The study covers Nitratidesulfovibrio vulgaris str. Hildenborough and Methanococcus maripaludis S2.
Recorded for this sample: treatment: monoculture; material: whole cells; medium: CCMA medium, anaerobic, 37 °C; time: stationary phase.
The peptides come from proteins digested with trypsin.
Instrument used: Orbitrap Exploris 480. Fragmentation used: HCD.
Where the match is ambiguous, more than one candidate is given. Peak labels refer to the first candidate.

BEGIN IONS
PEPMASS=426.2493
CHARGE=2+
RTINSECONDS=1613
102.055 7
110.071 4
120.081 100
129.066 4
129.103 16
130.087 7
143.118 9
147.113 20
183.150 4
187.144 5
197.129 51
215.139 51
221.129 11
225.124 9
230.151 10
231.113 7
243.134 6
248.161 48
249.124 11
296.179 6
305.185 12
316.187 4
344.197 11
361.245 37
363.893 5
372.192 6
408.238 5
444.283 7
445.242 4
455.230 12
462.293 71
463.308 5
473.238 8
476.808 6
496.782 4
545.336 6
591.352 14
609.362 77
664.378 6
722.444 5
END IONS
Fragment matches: y(1) 147.113; y(2) 248.161; y(3) 361.245; y(4) 462.293; y(5) 609.362; y(5)++ 305.185; y(6) 722.444; b(2) 243.134; y(1)-H2O 129.103; y(1)-NH3 130.087; y(2)-H2O 230.151; y(4)-H2O 444.283; y(5)-H2O 591.352; y(5)-H2O++ 296.179; b(2)-H2O 225.124; b(3)-H2O 372.192; b(4)-H2O 473.238; a(1) 102.055; a(2) 215.139; FT-CO internal 221.129; FT-H2O internal 231.113; FT internal 249.124; TLT internal 316.187; immonium F 120.081
ID: ELFTLTK [99%]
Theoretical neutral mass: 850.4800 Da; Error: +4.7 ppm; Matched intensity: 79%; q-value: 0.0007; Taxon: Methanococcus maripaludis; Order not fixed by the main ion series: none